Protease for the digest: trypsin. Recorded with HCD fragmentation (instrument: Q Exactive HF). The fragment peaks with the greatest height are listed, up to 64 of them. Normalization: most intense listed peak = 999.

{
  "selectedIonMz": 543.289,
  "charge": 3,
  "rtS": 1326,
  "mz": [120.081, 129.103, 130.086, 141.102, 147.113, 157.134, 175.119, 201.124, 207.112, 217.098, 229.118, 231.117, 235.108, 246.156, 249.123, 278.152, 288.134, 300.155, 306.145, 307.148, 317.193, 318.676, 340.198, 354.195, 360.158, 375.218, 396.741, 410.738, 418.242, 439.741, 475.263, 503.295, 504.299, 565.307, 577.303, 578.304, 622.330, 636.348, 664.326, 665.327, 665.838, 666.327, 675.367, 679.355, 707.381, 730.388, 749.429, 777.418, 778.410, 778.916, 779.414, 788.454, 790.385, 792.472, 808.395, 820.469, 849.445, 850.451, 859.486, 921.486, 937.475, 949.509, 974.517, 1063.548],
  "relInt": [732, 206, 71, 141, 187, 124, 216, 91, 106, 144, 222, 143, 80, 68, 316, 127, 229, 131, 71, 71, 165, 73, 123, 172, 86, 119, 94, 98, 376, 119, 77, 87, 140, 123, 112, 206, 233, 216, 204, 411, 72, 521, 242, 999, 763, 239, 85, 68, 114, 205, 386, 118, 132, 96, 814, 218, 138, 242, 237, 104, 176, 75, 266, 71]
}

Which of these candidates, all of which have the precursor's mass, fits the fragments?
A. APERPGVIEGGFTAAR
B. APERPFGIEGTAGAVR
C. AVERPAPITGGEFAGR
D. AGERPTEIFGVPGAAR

A fits best. The counts of b and y ions that match are 18 for A, 4 for B, 3 for C and 4 for D.

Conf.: 99%
Peaks accounted for:
120.081: Imm-F
141.102: a2
175.119: y1
246.156: y2
249.123: internal-FT
288.134: internal-GFT-H2O
300.155: internal-IEG
306.145: internal-GFT
317.193: y3
354.195: b7++
410.738: b8++
418.242: y4
475.263: b9++
565.307: y5
622.330: y6
636.348: internal-PERPGV
679.355: y7
707.381: b7
730.388: y14++
778.916: y15++
790.385: y8-H2O
792.472: a8
808.395: y8
820.469: b8
921.486: y9
949.509: b9
1063.548: b11